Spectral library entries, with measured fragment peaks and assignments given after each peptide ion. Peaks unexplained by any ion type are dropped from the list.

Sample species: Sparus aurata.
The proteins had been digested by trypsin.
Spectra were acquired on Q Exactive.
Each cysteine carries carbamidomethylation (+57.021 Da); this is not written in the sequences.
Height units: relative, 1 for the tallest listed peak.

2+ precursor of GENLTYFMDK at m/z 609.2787
86.10/1.000 [imm. L/I]
159.08/0.495 [a2]
262.14/0.449 [y2]
147.11/0.360 [y1]
136.08/0.360 [imm. Y]
804.36/0.360 [y6]
703.31/0.334 [y5]
301.11/0.328 [b3]
540.25/0.326 [y4]
187.07/0.314 [b2]
87.06/0.305 [imm. N]
311.14/0.223 [YF internal]
393.18/0.205 [y3]
412.18/0.199 [TYF internal]
265.12/0.165 [TY internal]
129.10/0.146 [y1-18]
Match probability: 99%